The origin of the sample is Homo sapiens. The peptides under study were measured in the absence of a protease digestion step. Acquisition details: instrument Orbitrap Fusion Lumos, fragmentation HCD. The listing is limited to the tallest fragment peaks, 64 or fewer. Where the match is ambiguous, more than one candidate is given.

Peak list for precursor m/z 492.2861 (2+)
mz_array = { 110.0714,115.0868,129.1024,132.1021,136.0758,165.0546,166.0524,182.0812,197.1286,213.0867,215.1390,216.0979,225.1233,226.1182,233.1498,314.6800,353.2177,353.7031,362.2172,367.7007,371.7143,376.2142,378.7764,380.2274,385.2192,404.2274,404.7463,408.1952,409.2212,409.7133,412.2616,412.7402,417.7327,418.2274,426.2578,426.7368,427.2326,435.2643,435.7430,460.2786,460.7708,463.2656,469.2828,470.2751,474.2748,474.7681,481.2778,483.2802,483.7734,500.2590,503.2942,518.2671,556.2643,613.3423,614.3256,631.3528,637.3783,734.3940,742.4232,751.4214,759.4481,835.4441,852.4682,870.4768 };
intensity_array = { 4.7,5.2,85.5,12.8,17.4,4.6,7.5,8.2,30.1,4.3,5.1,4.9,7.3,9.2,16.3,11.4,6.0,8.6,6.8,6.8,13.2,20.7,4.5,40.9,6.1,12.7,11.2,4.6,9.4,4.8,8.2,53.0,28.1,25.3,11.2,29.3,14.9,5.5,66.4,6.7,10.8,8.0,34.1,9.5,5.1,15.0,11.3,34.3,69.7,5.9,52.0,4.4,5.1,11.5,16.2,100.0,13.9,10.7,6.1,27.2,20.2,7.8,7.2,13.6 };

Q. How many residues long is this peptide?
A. 8 amino acid residues.

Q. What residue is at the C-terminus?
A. L/I, that is, leucine or isoleucine.

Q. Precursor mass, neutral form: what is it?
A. 982.558 Da, which is the difference m/z − 1.00728 multiplied by 2.

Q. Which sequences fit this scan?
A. [Gln->pyro-Glu]-QLKQRNTL - almost certain

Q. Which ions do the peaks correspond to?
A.
132.1021 → y1
197.1286 → a2
215.1390 → y2-H2O
216.0979 → internal-NT
225.1233 → b2
233.1498 → y2
353.2177 → b3
367.7007 → b6-NH3++
371.7143 → y6-NH3++
376.2142 → b6++
380.2274 → y6++
417.7327 → b7-H2O++
418.2274 → b7-NH3++
426.7368 → b7++
463.2656 → b4-H2O
481.2778 → b4
483.2802 → parent-H2O++
483.7734 → parent-NH3++
500.2590 → internal-QRNT
503.2942 → y4
613.3423 → y5-H2O
614.3256 → y5-NH3
631.3528 → y5
637.3783 → b5
734.3940 → b6-NH3
742.4232 → y6-NH3
751.4214 → b6
759.4481 → y6
835.4441 → b7-NH3
852.4682 → b7

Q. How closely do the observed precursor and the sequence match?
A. Error in ppm: +1.7 (calculated m/z 492.2853).

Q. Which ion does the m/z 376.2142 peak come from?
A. The ion at m/z 376.2142 is b6++, corresponding to the first 6 residues (QLKQRN), charge 2+.

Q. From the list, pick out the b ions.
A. b2, b3, b4, b5, b6 and b7.